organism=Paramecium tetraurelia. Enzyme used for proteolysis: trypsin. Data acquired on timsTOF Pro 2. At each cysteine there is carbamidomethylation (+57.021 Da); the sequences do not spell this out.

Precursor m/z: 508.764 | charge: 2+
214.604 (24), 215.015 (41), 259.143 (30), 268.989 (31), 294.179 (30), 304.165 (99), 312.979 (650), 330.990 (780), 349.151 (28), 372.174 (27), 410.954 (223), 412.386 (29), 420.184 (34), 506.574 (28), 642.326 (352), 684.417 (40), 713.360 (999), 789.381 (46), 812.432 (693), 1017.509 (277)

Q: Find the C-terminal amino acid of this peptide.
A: Lysine, written K.

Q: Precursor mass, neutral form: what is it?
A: Result 1015.513 Da; calc: (m/z − 1.00728) × 2.

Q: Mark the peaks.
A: 294.179 y2 | 304.165 b3 | 349.151 int SNF | 420.184 int ASNF | 642.326 y5 | 713.360 y6 | 812.432 y7

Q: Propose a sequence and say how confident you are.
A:
* GFVASNFFK (0.99)

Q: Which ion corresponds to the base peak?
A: Peak m/z 713.360 -> y6: the last 6 residues (ASNFFK), charge 1+.

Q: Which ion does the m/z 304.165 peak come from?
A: The peak at m/z 304.165 is the ion b3, which here means the first 3 residues (GFV), charge 1+.

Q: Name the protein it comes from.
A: DNA-directed RNA polymerase subunit (PtRPB1, Q3SE61), residues 804 to 812 (not unique: other genes encoding it, 2).